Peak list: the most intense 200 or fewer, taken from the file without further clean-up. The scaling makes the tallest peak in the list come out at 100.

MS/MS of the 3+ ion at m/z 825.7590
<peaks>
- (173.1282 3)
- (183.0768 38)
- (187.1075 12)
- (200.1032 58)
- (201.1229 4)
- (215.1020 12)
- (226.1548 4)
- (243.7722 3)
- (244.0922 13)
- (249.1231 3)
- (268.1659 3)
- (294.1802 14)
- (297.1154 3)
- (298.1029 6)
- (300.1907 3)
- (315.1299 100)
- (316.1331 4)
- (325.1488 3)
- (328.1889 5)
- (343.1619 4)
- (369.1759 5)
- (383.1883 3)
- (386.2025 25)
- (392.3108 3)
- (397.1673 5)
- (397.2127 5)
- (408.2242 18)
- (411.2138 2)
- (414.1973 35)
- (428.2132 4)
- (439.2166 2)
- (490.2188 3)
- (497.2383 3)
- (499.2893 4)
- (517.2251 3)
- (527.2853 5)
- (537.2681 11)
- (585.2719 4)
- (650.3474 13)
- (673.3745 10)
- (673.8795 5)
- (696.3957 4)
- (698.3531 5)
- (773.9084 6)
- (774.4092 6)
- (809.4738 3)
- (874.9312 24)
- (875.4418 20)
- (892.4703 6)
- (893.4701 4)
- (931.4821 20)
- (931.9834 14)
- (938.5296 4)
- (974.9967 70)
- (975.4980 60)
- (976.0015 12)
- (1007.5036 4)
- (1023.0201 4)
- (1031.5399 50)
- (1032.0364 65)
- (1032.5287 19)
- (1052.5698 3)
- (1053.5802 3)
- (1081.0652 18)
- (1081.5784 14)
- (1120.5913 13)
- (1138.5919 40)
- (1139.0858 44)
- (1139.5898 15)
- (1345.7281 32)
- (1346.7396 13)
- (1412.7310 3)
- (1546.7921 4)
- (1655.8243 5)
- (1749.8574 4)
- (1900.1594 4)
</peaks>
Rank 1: AQDVISLSDSNPKLDELLENFK, probability 0.99
Mods: none
Elemental formula: C108H175N27O39
Error: +0.5 ppm
Explained intensity: 88%
Taxon: Bacillus subtilis
Peak labels: 294.1802 y2 | 408.2242 y3 | 537.2681 y4 | 650.3474 y5 | 892.4703 y7 | 1007.5036 y8 | 1120.5913 y9 | 1345.7281 y11 | 673.3745 y11(2+) | 1546.7921 y13 | 773.9084 y13(2+) | 874.9312 y15(2+) | 931.4821 y16(2+) | 974.9967 y17(2+) | 1031.5399 y18(2+) | 1081.0652 y19(2+) | 1138.5919 y20(2+) | 200.1032 b2 | 315.1299 b3 | 414.1973 b4 | 527.2853 b5 | 1023.0201 y18-17(2+) | 183.0768 b2-17 | 297.1154 b3-18 | 298.1029 b3-17 | 397.1673 b4-17 | 386.2025 a4 | 499.2893 a5 | 173.1282 internal IS-28 | 187.1075 internal DV-28 | 201.1229 internal IS | 215.1020 internal DV | 226.1548 internal PK | 244.0922 internal QD | 300.1907 internal VIS | 328.1889 internal DVI | 343.1619 internal QDV | 696.3957 internal PKLDEL | 316.1331 b3 iso1 | 673.8795 y11(2+) iso1 | 774.4092 y13(2+) iso1 | 893.4701 y7 iso1 | 931.9834 y16(2+) iso1 | 975.4980 y17(2+) iso1 | 976.0015 y17(2+) iso2 | 1032.0364 y18(2+) iso1 | 1139.0858 y20(2+) iso1 | 1139.5898 y20(2+) iso2 | 1346.7396 y11 iso1

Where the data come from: The study covers Escherichia coli and Bacillus subtilis subsp. subtilis 6051-HGW. Benchmark for protein-based stable isotope probing: Escherichia coli and Bacillus subtilis pure cultures were grown to saturation labeling with glucose in which 0 to 10% was replaced by single-carbon labeled 13C2 glucose (eight levels, triplicate cultures). Proteomes were measured to test algorithms estimating 13C content of peptides. Sample details: strain: ATCC 6051; material: cells; medium: Bacillus minimal medium with glucose; treatment: glucose-2-13C labeling; dose: 0% 13C2 glucose (natural abundance). The protein sample was treated with trypsin for digestion. The fragmentation method was HCD, and the measurements were made on Q Exactive Plus.